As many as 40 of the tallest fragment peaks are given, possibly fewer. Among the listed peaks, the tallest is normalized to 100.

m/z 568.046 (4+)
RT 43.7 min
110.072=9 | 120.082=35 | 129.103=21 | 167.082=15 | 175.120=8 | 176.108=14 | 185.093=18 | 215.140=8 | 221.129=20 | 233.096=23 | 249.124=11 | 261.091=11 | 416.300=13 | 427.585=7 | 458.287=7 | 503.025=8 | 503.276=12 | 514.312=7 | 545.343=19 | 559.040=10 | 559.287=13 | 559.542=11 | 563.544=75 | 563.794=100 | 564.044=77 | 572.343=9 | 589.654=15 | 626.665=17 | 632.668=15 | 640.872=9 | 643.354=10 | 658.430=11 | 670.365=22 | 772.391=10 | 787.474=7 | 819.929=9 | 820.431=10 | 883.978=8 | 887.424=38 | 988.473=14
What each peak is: 110.072: immonium H, 175.120: y1, 233.096: a2, 261.091: b2, 416.300: y3, 427.585: y10+++, 458.287: y7++, 503.025: y16++++, 503.276: y16++++ isotope, 545.343: y4, 563.544: p-H2O++++, 563.794: p-NH3++++, 564.044: p-NH3++++ isotope, 572.343: y9++, 589.654: y14+++, 632.668: y15+++, 640.872: y10++, 658.430: y5, 670.365: y16+++, 787.474: y6, 819.929: y13++, 820.431: y13++ isotope, 883.978: y14++
Call: EMIEKDQDHLDKEIEKLR (prob. 99%)
PTMs: none; Elemental formula: C96H161N27O34S; Theoretical neutral mass: 2268.1420 Da; Intensity explained: 64%; Protein: p53 and DNA damage-regulated protein 1 (PDRG1, Q9NUG6); Position in protein: 75-92; Measured neutral mass: 2268.155 Da

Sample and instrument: Organism: Homo sapiens. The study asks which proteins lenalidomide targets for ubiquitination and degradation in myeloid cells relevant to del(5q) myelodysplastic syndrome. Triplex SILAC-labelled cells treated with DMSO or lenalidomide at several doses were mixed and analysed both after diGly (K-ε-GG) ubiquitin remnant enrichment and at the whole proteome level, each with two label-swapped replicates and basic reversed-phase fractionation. Sample conditions: extract: whole proteome; method: triplex SILAC (light/medium/heavy), basic reversed-phase fractionation, Q Exactive; silac mix: light DMSO, medium lenalidomide 1 uM, heavy lenalidomide 10 uM; fraction: 15. Digestion of the proteins employed trypsin. Fragmentation = HCD.